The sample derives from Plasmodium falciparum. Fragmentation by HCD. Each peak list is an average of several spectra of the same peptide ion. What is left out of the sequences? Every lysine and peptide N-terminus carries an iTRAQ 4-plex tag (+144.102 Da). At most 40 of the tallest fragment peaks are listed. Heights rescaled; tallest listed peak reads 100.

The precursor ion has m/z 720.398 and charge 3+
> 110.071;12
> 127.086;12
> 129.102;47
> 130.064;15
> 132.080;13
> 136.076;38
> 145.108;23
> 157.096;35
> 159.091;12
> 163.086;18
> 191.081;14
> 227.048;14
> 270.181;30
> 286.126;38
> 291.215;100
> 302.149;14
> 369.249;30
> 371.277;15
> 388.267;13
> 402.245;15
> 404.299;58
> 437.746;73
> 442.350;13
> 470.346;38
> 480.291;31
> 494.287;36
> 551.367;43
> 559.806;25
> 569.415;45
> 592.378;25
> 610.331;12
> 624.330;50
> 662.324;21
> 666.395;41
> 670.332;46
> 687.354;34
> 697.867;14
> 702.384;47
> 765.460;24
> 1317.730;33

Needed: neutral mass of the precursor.
2158.172 Da, obtained as 3 × (m/z − 1.00728).

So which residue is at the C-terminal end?
The residue is lysine (K).

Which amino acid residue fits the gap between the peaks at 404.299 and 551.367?
Here the gap is 147.068, a match for phenylalanine (F) with its residue mass of 147.068.

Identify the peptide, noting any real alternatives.
QAKEEIMEFVDFLK, probability 99%

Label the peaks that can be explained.
145.108 is tag ion, 291.215 is y1, 404.299 is y2, 437.746 is b5²⁺, 494.287 is b6²⁺, 551.367 is y3, 559.806 is b7²⁺, 624.330 is b8²⁺, 666.395 is y4, 697.867 is b9²⁺, 765.460 is y5

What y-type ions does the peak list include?
y1, y2, y3, y4 and y5.

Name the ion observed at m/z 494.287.
That peak, m/z 494.287, is b6²⁺: the first 6 residues (QAKEEI), charge 2+.

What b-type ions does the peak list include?
b5, b6, b7, b8 and b9.